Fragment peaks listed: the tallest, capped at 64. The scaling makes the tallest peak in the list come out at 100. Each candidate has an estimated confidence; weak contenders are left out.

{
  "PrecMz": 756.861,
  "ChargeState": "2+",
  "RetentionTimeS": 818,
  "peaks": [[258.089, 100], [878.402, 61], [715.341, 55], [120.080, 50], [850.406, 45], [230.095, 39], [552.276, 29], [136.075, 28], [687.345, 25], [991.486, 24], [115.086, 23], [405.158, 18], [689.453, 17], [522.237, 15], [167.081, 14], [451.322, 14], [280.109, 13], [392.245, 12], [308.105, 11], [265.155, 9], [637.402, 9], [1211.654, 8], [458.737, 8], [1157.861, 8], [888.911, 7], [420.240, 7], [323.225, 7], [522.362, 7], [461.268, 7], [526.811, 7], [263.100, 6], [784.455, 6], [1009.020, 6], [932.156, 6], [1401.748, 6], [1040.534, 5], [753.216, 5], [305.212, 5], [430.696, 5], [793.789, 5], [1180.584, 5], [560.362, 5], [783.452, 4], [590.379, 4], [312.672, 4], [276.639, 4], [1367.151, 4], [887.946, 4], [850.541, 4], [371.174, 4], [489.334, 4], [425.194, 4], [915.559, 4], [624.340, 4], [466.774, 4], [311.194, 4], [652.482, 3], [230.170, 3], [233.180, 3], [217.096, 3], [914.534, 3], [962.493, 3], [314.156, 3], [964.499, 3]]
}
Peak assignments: y2+ +FV at 265.155, y4+ +PC(cam) at 522.237, b1+ +(tmtpro)-S at 392.245, b2+ +C(cam) at 552.276, b3+ +Y at 715.341, b4+ +Y at 878.402, b5+ +L at 991.486, a3+ at 687.345, a4+ at 850.406, internal LPC(cam) at 371.174, internal PC(cam)F at 405.158, immonium F at 120.080, immonium Y at 136.075, tag ion at 305.212
Best candidate: (tmtpro)-SC(cam)YYLPC(cam)FV [confident]
Mods: a TMTpro tag on the N-terminus, carbamidomethylation on C2 and carbamidomethylation on C7 | Formula: C64[13C]7H102N12[15N]2O18S2 | Calculated mass: 1511.7113 Da | Matched intensity: 46% | Bonds covered: 6 of 8 | Taxon: Homo sapiens | Specificity: one end was not made by the enzyme

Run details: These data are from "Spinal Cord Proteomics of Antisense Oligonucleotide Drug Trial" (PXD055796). Sample from Homo sapiens. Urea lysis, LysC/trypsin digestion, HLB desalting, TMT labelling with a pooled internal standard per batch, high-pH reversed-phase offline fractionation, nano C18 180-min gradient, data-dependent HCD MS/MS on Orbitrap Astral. Recorded for this sample: run type: fraction series; material: spinal cord tissue; extract: high-pH reversed-phase peptide fraction; fraction: 05. The sample was digested using trypsin. The mass spectrometer used was Orbitrap Astral, with HCD as the fragmentation method.